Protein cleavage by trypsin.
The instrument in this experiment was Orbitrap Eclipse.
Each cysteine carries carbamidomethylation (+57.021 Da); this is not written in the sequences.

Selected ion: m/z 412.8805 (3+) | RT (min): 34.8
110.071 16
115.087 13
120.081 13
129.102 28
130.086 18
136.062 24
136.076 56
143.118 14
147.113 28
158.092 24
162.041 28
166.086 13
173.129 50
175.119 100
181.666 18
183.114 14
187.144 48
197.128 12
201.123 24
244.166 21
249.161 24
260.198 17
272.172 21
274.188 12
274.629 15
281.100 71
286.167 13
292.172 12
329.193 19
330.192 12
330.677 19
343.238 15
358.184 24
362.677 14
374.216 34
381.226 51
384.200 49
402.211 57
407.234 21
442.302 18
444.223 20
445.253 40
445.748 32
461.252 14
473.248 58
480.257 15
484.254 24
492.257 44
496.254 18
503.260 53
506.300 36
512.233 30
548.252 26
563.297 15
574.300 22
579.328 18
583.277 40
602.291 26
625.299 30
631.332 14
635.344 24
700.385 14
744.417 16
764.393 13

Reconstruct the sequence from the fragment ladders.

The precursor is at m/z 412.8805, its charge is 3+, and its neutral mass is 1235.620 Da.

From a start of water plus a proton (19.018), the y ions read from the C-terminal end:
y1 147.113: +128.095 = K
y2 260.198: +113.085 = L/I
y3 407.234: +147.036 = M(+15.99)
y4 506.300: +99.066 = V
y5 635.344: +129.044 = E
y6 764.393: +129.049 = E
Whole peptide (MH+) minus the last y ion: 472.23 = an unassigned stretch

The b series is read from the N-terminus and starts from a proton (1.007):
b? 402.211: +401.204 = an unassigned stretch
b? 473.248: +71.037 = A
b? 602.291: +129.043 = E

These singly charged ions give only part of the sequence: {401.204}AEEVM(+15.99)LK. L stands for leucine or isoleucine, which have the same mass.

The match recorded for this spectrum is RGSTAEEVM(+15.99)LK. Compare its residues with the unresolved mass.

RGST weighs 401.202, for the gap of 401.204.
Peptide mass: 1235.618 Da (calculated).

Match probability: 0.99
Ions assigned:
129.102 y_1-H2O
130.086 y_1-NH3
147.113 y_1
260.198 y_2
343.238 y_3-CH4SO
374.216 a_4
384.200 b_4-H2O
402.211 b_4
407.234 y_3
442.302 y_4-CH4SO
445.253 a_5
473.248 b_5
506.300 y_4
574.300 a_6
602.291 b_6
635.344 y_5
700.385 y_6-CH4SO
764.393 y_6